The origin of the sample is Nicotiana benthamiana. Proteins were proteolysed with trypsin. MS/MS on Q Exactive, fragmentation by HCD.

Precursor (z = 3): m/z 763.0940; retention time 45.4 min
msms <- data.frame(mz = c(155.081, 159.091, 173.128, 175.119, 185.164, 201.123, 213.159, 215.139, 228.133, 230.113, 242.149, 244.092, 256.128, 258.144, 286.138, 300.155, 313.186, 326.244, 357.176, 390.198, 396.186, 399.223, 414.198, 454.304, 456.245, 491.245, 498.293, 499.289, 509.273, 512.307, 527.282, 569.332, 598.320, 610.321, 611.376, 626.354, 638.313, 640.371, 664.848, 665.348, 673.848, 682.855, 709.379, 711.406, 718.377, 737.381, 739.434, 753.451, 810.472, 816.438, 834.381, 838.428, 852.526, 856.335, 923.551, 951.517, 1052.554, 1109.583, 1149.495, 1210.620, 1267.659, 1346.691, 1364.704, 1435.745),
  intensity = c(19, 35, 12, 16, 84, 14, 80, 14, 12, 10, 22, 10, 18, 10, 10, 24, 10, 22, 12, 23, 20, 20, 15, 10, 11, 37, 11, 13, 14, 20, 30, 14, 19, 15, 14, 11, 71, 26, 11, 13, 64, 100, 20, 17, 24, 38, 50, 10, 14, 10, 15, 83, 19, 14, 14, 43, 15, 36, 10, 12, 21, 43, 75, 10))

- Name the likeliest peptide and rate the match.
  * LVIADVAGLAPGTGTLTVFTNEK | 0.90

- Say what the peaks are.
  682.86 [y13^2]; 185.16 [a2]; 838.43 [y7]; 213.16 [b2]; 1364.70 [y13]; 638.31 [y5]; 673.85 [y13-18^2]; 739.43 [b8]; 1346.69 [y13-18]; 951.52 [y8]; 737.38 [y6]; 491.25 [y4]; 1109.58 [y10]; 527.28 [int PGTGTL]; 718.38 [y14^2]; 300.16 [int IAD]; 390.20 [y3]; 242.15 [int AGL]; 326.24 [b3]; 1267.66 [y12]; 399.22 [int VIAD]; 512.31 [b5]; 155.08 [int PG]; 852.53 [b9]; 256.13 [int PGT]; 414.20 [int PGTGT]; 1052.55 [y9]; 201.12 [int TV]; 923.55 [b10]; 215.14 [int TL]; 611.38 [b6]; 1210.62 [y11]; 228.13 [int VAG]; 173.13 [int TV-28]; 357.18 [int ADVA]; 1435.75 [y14]; 286.14 [int ADV]; 244.09 [int NE]; 258.14 [y2-18]; 313.19 [int AGLA]